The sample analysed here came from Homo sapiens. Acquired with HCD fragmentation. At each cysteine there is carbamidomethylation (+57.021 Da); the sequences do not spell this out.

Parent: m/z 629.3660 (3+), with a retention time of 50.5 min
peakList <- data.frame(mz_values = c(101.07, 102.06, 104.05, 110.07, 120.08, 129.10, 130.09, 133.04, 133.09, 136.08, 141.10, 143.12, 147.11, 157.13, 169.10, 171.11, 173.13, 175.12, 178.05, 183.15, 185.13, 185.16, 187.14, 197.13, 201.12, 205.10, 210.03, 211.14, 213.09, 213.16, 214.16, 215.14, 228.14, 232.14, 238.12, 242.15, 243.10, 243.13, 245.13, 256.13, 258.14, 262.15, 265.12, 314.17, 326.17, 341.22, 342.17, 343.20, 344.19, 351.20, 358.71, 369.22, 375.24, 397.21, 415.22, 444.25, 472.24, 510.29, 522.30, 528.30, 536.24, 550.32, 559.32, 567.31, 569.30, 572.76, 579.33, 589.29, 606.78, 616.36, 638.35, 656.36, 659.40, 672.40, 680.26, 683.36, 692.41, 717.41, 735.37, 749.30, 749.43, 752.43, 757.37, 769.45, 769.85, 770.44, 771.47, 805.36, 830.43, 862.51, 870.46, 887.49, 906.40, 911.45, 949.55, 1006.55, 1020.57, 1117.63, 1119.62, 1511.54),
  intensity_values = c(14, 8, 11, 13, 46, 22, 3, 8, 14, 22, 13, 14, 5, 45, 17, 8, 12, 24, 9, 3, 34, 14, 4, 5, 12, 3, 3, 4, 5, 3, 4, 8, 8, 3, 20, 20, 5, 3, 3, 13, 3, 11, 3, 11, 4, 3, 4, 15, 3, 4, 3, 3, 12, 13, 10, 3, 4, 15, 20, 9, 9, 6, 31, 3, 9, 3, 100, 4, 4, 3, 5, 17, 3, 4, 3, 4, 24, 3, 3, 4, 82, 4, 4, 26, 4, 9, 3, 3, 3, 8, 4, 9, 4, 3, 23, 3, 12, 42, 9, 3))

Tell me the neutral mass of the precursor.
1885.076 Da. Working: subtract the proton mass 1.00728 from the m/z, then multiply by 3.

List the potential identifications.
ALETIQIPASLGLGFISR (0.99)

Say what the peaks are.
579.33 (y5), 749.43 (y7), 120.08 (imm F), 157.13 (a2), 1117.63 (y11), 185.13 (b2), 559.32 (y11^2), 769.45 (b7), 692.41 (y6), 175.12 (y1), 949.55 (y9), 522.30 (y4), 238.12 (int(PAS-18)), 242.15 (int(IQ)), 656.36 (b6), 169.10 (int(PA)), 343.20 (int(TIQ)), 510.29 (b5-18), 143.12 (int(LG-28)), 101.07 (imm Q), 397.21 (b4-18), 256.13 (int(PAS)), 141.10 (int(PA-28)), 375.24 (y3), 173.13 (int(SL-28)), 201.12 (int(SL)), 1020.57 (y10), 262.15 (y2), 314.17 (b3), 415.22 (b4), 528.30 (b5), 102.06 (imm E), 171.11 (int(LG)), 215.14 (int(TI)), 862.51 (y8), 228.14 (int(GLG)), 550.32 (y11-18^2), 638.35 (b6-18), 197.13 (int(TI-18)), 752.43 (b7-17), 472.24 (int(ETIQ)), 214.16 (int(IQ-28)), 187.14 (int(TI-28)), 211.14 (int(IP)), 243.13 (int(LE)), 1006.55 (b10-18), 341.22 (int(LGLG)), 258.14 (int(SLG)), 369.22 (int(IPAS)), 183.15 (int(IP-28)), 245.13 (y2-17), 205.10 (int(GF))

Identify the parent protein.
Unconventional myosin-Va (MYO5A, Q9Y4I1), residues 1837 to 1854.

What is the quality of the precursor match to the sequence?
From the calculated m/z, 629.3630, an error of +4.7 ppm follows.

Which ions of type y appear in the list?
y1, y2, y3, y4, y5, y6, y7, y8, y9, y10 and y11.